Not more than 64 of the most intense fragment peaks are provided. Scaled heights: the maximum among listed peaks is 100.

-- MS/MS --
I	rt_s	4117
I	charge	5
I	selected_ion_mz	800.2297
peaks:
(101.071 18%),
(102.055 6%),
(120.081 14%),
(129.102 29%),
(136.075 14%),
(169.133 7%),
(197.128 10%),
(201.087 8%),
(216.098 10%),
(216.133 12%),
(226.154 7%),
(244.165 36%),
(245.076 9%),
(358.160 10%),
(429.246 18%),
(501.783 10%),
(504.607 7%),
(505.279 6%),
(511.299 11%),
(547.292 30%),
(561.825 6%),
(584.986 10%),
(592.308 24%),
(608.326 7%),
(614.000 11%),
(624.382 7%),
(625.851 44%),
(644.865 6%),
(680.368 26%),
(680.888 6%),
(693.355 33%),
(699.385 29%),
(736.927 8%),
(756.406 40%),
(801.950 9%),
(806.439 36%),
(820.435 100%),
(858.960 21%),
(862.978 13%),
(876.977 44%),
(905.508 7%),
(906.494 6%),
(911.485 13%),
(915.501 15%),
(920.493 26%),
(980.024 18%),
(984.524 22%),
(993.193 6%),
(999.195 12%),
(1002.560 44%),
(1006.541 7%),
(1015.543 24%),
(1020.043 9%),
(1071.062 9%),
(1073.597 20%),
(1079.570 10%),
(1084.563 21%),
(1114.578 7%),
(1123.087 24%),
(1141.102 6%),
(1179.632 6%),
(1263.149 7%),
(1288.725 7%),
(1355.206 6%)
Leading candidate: RPTVGIGGDRLQFNQLSQAELDELASKAPVLTYGQPK (almost certain, 99%)
PTMs: none
Chemical formula: C176H286N50O56
Monoisotopic mass: 3996.1069 Da
Precursor error: +1.3 ppm
Share of listed intensity explained: 96%
Bond coverage: 24 of 36
Order not fixed by the main ion series: R1-G5, G7-R10, D22-E23, L24-A25, S26-K27, G34-Q35, P36-K37
Fragment matches: 101.071 [Imm-Q], 102.055 [Imm-E], 120.081 [Imm-F], 129.102 [y1-H2O], 136.075 [Imm-Y], 169.133 [int PV-CO], 197.128 [int PV], 201.087 [int AE], 216.098 [int SQ], 216.133 [int SK], 226.154 [y2-H2O], 244.165 [y2], 245.076 [int DE], 358.160 [int ELD], 429.246 [y4], 501.783 [y9²⁺], 504.607 [b14³⁺], 505.279 [b10²⁺], 511.299 [b5], 547.292 [b15³⁺], 561.825 [b11²⁺], 584.986 [b16³⁺], 592.308 [y5], 614.000 [b17³⁺], 624.382 [b6], 625.851 [b12²⁺], 644.865 [y12²⁺], 680.368 [b19³⁺], 693.355 [y6], 699.385 [b13²⁺], 736.927 [y14²⁺], 756.406 [b14²⁺], 806.439 [y7], 820.435 [b15²⁺], 858.960 [y16²⁺], 876.977 [b16²⁺], 905.508 [y8], 906.494 [y17-H2O²⁺], 911.485 [b17-H2O²⁺], 915.501 [y17²⁺], 920.493 [b17²⁺], 980.024 [y18²⁺], 984.524 [b18²⁺], 999.195 [b28³⁺], 1002.560 [y9], 1006.541 [y19-H2O²⁺], 1015.543 [y19²⁺], 1020.043 [b19²⁺], 1071.062 [y20-NH3²⁺], 1073.597 [y10], 1079.570 [y20²⁺], 1084.563 [b20²⁺], 1114.578 [y21-NH3²⁺], 1123.087 [y21²⁺], 1141.102 [b21²⁺], 1179.632 [y22²⁺], 1263.149 [b23²⁺], 1288.725 [y12], 1355.206 [b25²⁺]

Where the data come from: Species of origin: Homo sapiens. Conditions of this sample: material: ejaculated spermatozoa. Enzyme: trypsin. Method used for fragmentation: HCD.